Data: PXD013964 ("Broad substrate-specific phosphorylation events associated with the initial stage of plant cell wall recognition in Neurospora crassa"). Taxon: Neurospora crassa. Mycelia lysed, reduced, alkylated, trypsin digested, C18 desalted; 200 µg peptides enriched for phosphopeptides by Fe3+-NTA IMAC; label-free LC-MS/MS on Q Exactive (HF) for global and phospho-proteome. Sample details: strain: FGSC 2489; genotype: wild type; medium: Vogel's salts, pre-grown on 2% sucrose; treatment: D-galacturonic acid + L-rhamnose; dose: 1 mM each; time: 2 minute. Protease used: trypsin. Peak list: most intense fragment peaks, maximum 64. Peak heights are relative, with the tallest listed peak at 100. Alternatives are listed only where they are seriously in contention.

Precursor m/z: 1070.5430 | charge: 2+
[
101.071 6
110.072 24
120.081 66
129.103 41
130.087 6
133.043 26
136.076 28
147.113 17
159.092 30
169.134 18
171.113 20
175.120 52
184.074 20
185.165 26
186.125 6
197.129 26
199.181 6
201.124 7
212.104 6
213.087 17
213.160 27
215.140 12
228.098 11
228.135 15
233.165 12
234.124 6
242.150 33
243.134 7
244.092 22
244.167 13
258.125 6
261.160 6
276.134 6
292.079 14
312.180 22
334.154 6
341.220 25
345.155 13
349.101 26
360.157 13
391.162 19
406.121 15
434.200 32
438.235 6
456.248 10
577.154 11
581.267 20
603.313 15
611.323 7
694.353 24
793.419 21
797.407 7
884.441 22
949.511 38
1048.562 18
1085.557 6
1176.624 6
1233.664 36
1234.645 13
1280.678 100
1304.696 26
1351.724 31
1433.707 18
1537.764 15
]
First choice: LVENFWAPVTVSWGLEHR (high, 90%)
Molecular formula: C101H146N26O26
Calculated mass: 2139.0902 Da
Mass error: -8.7 ppm
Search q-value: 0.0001
Residues whose order the peaks leave open: L1-V2, E3-N4, P8-V11, G14-E16
Marked peaks: 110.07 imm. H, 120.08 imm. F, 159.09 imm. W, 175.12 y1, 185.17 a2, 213.16 b2, 312.18 y2, 391.16 int(ENF), 438.24 b4-H2O, 456.25 b4, 603.31 b5, 611.32 y5, 797.41 y6, 884.44 y7, 1280.68 y11, 1351.72 y12, 1537.76 y13